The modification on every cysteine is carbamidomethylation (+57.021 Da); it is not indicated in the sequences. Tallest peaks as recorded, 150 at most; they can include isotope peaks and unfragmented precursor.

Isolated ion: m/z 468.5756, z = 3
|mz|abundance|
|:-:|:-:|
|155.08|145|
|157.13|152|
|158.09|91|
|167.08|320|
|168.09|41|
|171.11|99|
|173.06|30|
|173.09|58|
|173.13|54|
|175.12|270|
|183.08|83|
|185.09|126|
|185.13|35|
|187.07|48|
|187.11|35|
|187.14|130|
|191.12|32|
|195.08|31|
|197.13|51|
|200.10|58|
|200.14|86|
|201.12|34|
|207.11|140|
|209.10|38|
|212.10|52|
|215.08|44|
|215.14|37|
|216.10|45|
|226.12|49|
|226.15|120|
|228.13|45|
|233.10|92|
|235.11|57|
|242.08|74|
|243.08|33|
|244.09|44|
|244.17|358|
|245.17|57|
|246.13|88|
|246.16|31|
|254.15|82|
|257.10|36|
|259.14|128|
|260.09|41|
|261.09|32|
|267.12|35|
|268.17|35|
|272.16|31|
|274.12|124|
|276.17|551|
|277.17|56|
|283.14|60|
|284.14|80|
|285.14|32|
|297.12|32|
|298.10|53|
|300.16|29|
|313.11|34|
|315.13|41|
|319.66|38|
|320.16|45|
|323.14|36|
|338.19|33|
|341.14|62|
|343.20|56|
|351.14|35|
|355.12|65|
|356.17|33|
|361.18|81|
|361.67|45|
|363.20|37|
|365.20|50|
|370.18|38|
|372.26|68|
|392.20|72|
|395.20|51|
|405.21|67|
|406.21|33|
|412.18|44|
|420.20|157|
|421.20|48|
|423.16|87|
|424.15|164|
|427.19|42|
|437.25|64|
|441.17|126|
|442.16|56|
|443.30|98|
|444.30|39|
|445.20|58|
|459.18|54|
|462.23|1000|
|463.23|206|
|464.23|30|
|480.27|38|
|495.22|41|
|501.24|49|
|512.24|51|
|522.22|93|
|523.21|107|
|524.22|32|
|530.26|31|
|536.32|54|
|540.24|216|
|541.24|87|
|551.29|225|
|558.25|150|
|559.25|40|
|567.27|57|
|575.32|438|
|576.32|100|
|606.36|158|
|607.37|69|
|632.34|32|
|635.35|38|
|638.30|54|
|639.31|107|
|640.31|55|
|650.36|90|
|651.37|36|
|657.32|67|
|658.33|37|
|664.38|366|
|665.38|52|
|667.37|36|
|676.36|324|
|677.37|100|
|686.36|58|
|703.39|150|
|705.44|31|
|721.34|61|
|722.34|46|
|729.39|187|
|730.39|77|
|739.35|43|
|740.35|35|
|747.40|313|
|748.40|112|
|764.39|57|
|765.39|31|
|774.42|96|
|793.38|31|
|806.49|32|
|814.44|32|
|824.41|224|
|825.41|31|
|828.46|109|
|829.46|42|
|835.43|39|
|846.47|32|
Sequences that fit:
1. QADGSVVATLGETR | very high, 99%
Molecular formula: C57H98N18O23
Monoisotopic mass: 1402.7052 Da
Matched intensity: 47%
Backbone bonds with an ion: 11 of 13
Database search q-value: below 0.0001
Protein match: Polyribonucleotide nucleotidyltransferase (pnp, Q5LN23)
Position in protein: 26-39
Protein's organism: Ruegeria pomeroyi
Observed mass: 1402.705 Da
Annotated peaks: 462.23 (y4) | 276.17 (y2) | 575.32 (y5) | 676.36 (y6) | 747.40 (y7) | 175.12 (y1) | 540.24 (b6-H2O) | 463.23 (y4 iso1) | 729.39 (y7-H2O) | 558.25 (b6) | 155.08 (int(AT-H2O)) | 187.14 (int(TL-CO)) | 259.14 (y2-NH3) | 441.17 (b5-H2O) | 748.40 (y7 iso1) | 828.46 (y8-H2O) | 639.31 (b7-H2O) | 576.32 (y5 iso1) | 677.37 (y6 iso1) | 158.09 (y1-NH3) | 541.24 (b6-H2O iso1) | 183.08 (b2-NH3) | 730.39 (y7-H2O iso1) | 242.08 (int(DGS-H2O)) | 657.32 (b7) | 405.21 (y3) | 355.12 (b4-NH3) | 173.09 (int(AT)) | 200.10 (b2) | 445.20 (y4-NH3) | 442.16 (b5-NH3) | 343.20 (int(GSVV)) | 277.17 (y2 iso1) | 459.18 (b5) | 298.10 (b3-NH3) | 197.13 (int(TL-H2O)) | 365.20 (y7-H2O^2+) | 187.07 (int(AD)) | 244.09 (int(ADG)) | 829.46 (y8-H2O iso1) | 260.09 (int(DGS)) | 315.13 (b3) | 559.25 (b6 iso1) | 215.14 (int(TL)) | 187.11 (int(SV)) | 297.12 (b3-H2O) | 846.47 (y8) | 530.26 (a6) | 464.23 (y4 iso2) | 173.06 (int(DG))
Apparently also in the isolation window: VAELFEAR (2+), giving 171.11 (b2) | 246.16 (y2) | 300.16 (b3) | 635.35 (y5) | 764.39 (y6) | 835.43 (y7)

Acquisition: Species in the dataset: Alteromonas macleodii and Ruegeria pomeroyi DSS-3. The sample: strain: DSS-3; material: cells; medium: acetate. The proteins underwent trypsin digestion. Recorded on Orbitrap Fusion.